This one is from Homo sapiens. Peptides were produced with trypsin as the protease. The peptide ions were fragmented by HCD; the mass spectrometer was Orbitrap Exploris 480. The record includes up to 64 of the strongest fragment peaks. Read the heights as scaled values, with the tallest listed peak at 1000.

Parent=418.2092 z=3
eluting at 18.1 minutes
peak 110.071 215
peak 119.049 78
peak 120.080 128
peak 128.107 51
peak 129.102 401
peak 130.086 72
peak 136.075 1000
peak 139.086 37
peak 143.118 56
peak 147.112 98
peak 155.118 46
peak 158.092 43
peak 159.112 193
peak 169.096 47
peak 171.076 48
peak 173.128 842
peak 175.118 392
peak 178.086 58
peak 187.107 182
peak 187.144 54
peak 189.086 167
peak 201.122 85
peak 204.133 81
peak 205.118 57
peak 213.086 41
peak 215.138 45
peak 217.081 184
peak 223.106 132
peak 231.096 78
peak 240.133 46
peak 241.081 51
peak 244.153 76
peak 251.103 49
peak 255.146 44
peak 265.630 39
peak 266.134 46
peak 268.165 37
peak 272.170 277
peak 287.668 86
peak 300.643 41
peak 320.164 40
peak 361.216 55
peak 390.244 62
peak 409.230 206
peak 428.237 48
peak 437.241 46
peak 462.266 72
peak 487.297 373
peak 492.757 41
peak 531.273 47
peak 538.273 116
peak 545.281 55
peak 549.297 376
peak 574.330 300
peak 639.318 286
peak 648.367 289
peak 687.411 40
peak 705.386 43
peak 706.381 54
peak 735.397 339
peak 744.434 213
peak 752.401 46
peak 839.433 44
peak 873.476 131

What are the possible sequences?
YSEEGLSPSKR, near certain, 99%

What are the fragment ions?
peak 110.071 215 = none
peak 119.049 78 = none
peak 120.080 128 = none
peak 128.107 51 = none
peak 129.102 401 = none
peak 130.086 72 = none
peak 136.075 1000 = Y immonium
peak 139.086 37 = none
peak 143.118 56 = none
peak 147.112 98 = none
peak 155.118 46 = none
peak 158.092 43 = y1-NH3
peak 159.112 193 = none
peak 169.096 47 = none
peak 171.076 48 = none
peak 173.128 842 = none
peak 175.118 392 = y1
peak 178.086 58 = none
peak 187.107 182 = none
peak 187.144 54 = none
peak 189.086 167 = none
peak 201.122 85 = none
peak 204.133 81 = none
peak 205.118 57 = none
peak 213.086 41 = none
peak 215.138 45 = none
peak 217.081 184 = none
peak 223.106 132 = a2
peak 231.096 78 = none
peak 240.133 46 = none
peak 241.081 51 = none
peak 244.153 76 = y4^2
peak 251.103 49 = b2
peak 255.146 44 = none
peak 265.630 39 = none
peak 266.134 46 = none
peak 268.165 37 = none
peak 272.170 277 = none
peak 287.668 86 = y5^2
peak 300.643 41 = none
peak 320.164 40 = none
peak 361.216 55 = none
peak 390.244 62 = y3
peak 409.230 206 = none
peak 428.237 48 = y8-H2O^2
peak 437.241 46 = y8^2
peak 462.266 72 = none
peak 487.297 373 = y4
peak 492.757 41 = y9-H2O^2
peak 531.273 47 = none
peak 538.273 116 = none
peak 545.281 55 = y10^2
peak 549.297 376 = none
peak 574.330 300 = y5
peak 639.318 286 = none
peak 648.367 289 = none
peak 687.411 40 = y6
peak 705.386 43 = none
peak 706.381 54 = none
peak 735.397 339 = none
peak 744.434 213 = y7
peak 752.401 46 = none
peak 839.433 44 = none
peak 873.476 131 = y8